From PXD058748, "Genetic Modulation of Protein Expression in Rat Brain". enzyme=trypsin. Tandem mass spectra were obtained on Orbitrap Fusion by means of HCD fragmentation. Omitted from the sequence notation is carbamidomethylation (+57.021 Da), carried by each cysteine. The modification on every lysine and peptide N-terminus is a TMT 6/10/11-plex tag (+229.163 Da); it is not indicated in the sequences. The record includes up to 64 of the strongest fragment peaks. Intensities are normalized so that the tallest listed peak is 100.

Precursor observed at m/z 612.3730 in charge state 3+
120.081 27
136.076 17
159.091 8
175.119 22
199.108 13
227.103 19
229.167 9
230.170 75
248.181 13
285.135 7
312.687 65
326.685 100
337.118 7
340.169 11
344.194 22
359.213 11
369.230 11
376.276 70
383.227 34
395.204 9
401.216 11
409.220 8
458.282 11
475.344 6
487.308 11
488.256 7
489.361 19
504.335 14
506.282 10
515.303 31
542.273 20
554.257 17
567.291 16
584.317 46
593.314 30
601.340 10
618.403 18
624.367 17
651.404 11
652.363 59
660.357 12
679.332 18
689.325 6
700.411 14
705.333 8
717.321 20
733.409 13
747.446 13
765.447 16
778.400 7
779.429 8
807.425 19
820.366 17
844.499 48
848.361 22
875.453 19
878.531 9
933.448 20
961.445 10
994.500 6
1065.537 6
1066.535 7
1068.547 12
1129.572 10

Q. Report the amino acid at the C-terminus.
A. The residue is lysine (K).

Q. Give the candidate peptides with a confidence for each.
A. VEGHLLLPEELK - very high, 99%

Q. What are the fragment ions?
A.
whole tag	230.170
b4 2+	326.685
y1	376.276
b5 2+	383.227
b2	458.282
a3	487.308
y2	489.361
b3	515.303
y3	618.403
a4	624.367
b4	652.363
y4	747.446
b5	765.447
y5	844.499
b6	878.531